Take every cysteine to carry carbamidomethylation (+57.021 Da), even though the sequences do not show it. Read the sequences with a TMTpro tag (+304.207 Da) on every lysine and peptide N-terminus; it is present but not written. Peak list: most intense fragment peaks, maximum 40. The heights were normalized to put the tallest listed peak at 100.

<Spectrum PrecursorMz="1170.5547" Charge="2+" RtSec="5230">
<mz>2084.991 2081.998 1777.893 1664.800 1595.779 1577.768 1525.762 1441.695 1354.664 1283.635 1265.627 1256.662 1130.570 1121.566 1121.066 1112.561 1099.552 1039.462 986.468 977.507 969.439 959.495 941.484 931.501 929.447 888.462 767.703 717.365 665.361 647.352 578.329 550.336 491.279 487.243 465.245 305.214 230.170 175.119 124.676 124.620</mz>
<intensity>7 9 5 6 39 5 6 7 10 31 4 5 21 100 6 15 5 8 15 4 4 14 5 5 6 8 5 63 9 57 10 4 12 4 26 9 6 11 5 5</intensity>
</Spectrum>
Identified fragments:
175.12  y1
717.37  y9
929.45  y11
986.47  y12
1099.55  y13
1283.64  y15
1441.70  y17
1595.78  y19
465.25  b1
578.33  b2
969.44  y12-NH3
1265.63  y15-H2O
1577.77  y19-H2O
1664.80  y20-H3PO4
1777.89  y21-H3PO4
647.35  b3-H3PO4
888.46  b6-H3PO4
959.50  b7-H3PO4
1039.46  b7-H2O
1256.66  b10-H3PO4
1525.76  b13-H3PO4
550.34  a2
1121.57  precursor-H3PO4^2+
305.21  intact tag
Best match: CLS[Phospho]PGSAPSLGPDGGGGGSGLR
Confidence in the match: 98%
Alternative assignments: none in contention
Modified residues: phosphorylation on S3; Formula: C87[13C]7H156N27[15N]2O36PS; Calculated mass: 2339.0902 Da; Mass error: +2.0 ppm; Share of listed intensity explained: 78%; Protein: Transcription factor SOX-10 (Sox10, Q04888); Position in protein: 22-43; Order not fixed by the main ion series: P4-G5, S6-A7, P8-S9, P12-D13, G14-L21

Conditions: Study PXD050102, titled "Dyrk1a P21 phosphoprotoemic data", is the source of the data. Material from Mus musculus was analysed. Conditions of this sample: material: whole brain; time: postnatal day 21; extract: phosphopeptide immunoaffinity enrichment. Proteins were proteolysed with trypsin. Mass spectrometer Orbitrap Fusion, fragmentation HCD.